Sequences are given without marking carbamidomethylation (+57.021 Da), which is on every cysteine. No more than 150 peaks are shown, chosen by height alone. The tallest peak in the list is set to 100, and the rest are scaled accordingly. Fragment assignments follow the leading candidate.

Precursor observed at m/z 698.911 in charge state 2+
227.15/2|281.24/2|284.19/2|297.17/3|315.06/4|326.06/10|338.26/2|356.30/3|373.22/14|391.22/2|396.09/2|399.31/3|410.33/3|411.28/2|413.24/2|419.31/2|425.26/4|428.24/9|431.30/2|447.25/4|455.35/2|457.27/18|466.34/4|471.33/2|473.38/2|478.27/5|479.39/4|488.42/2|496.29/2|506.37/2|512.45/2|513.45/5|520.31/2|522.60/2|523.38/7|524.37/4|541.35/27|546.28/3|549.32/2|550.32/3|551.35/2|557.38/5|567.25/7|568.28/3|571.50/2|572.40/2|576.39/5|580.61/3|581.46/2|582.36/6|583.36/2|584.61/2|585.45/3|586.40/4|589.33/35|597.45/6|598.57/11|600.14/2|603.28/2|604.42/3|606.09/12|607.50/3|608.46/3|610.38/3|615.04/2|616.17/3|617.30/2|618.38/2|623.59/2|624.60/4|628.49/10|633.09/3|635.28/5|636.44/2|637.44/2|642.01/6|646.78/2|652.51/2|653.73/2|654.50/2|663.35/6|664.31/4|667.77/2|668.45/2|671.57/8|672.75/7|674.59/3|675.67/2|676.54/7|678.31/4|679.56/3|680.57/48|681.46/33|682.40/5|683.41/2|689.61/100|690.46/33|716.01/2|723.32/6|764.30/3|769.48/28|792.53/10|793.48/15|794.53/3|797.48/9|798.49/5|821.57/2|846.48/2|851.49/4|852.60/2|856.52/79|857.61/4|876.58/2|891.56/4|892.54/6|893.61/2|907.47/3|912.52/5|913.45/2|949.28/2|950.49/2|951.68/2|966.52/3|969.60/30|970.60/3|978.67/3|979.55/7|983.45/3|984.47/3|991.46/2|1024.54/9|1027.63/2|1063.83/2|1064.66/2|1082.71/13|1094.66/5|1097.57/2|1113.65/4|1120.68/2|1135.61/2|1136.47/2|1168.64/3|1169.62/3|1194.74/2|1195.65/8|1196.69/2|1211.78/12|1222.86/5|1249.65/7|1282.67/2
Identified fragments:
precursor-H2O++	689.61
y8	856.52
y9	969.60
y7	769.48
b5	541.35
y3	373.22
y10	1082.71
y11	1211.78
b6	628.49
b4	428.24
b10	1024.54
b5-H2O	523.38
b9-NH3	892.54
b9-H2O	891.56
y8 iso1	857.61
b6-H2O	610.38
b4-H2O	410.33
b3-H2O	297.17
y3-NH3	356.30
y9 iso1	970.60
b9-NH3 iso1	893.61
Proposed sequence: GKELLSAPLDVVR (secure)
PTMs: none | Chemical formula: C62H109N17O19 | Explained intensity: 38% | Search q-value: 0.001 | Species: Bacillus subtilis | Neutral mass: 1395.807 Da | Order not fixed by the main ion series: G1-K2, A7-D10, V11-R13

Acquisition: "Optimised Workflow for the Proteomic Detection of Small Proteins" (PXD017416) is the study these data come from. The biological material was derived from Bacillus subtilis subsp. subtilis str. 168. The sample: strain: 168 trp+; material: cells; extract: trypsin digest; method: LTQ Orbitrap Elite, CID. Proteolysis: trypsin. Fragmentation type: CID. Fragments were measured at unit resolution, so match them within 0.5 m/z.